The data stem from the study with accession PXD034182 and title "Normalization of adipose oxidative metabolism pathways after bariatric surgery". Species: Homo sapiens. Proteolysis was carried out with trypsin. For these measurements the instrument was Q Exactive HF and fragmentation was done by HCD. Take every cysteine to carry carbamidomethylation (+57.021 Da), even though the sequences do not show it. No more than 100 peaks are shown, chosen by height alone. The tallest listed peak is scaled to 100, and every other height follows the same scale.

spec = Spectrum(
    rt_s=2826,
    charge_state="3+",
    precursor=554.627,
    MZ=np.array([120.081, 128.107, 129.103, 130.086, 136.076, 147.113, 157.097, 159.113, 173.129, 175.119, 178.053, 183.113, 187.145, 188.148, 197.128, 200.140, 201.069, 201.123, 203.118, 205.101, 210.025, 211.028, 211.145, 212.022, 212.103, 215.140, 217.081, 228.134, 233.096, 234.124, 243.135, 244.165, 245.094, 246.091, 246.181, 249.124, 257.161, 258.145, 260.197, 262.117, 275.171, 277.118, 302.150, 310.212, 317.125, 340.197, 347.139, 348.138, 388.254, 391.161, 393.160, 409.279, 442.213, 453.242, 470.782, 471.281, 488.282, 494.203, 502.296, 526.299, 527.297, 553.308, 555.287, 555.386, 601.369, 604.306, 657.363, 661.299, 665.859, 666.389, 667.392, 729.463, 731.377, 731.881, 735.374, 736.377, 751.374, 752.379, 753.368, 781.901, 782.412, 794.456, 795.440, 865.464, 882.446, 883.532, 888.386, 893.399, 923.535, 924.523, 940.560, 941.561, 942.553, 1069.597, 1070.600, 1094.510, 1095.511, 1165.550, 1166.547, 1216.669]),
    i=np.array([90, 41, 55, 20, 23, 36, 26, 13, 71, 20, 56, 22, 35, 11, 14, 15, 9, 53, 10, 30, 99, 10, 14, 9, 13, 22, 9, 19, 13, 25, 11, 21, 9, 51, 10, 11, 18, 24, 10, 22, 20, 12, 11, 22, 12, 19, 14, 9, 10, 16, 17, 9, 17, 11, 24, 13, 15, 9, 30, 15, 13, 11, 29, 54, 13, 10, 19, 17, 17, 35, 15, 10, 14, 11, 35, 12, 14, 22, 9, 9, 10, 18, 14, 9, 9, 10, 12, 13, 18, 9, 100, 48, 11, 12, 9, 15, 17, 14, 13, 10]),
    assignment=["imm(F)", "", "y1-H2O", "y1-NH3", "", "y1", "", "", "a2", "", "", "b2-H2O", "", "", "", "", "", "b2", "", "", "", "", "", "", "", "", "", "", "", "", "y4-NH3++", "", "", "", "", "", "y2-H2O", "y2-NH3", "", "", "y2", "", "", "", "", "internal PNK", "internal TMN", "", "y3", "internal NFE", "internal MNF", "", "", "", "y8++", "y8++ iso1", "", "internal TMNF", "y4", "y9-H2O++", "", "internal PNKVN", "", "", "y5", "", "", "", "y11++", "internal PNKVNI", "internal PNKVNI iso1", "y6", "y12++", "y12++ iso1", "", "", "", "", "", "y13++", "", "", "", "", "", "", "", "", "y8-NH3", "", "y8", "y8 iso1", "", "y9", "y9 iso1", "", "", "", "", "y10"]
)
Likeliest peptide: VTMNFEPNKVNIQK, very strong
Calculated monoisotopic mass: 1660.8607 Da
Explained intensity: 44%
Cleavages seen: 12 of 13
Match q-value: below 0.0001
Protein's organism: Homo sapiens